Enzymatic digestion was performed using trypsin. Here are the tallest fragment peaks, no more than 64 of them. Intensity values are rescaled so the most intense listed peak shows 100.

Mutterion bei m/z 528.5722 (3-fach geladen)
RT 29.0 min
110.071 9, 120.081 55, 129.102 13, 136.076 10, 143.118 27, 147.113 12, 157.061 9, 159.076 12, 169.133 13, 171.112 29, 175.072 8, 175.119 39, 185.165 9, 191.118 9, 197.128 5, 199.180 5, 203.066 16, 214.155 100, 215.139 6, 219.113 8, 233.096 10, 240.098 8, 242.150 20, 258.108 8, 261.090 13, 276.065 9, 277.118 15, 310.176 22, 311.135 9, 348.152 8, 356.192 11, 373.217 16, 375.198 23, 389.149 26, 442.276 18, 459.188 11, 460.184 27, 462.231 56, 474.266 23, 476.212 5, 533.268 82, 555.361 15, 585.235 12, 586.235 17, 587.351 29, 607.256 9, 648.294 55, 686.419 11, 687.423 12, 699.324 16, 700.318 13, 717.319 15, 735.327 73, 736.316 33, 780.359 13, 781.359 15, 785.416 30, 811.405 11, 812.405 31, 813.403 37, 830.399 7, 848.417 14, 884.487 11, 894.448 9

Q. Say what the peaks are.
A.
- y1, 175.119
- y3, 375.198
- y4, 462.231
- y5, 533.268
- y6, 648.294
- y7, 735.327
- y8, 848.417
- b2, 261.090
- b3, 389.149
- b4, 460.184
- b5, 607.256
- y7-H2O, 717.319
- y8-H2O, 830.399
- a2, 233.096
- EQAF internal, 476.212
- Imm-F, 120.081

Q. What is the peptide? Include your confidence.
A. MEQAFELSDASAER
Confidence: firm
Not ruled out: none

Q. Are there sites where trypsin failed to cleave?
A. None.

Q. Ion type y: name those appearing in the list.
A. y1, y3, y4, y5, y6, y7 and y8.

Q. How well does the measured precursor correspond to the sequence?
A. That is an error of +0.9 ppm, since the calculated m/z is 528.5717.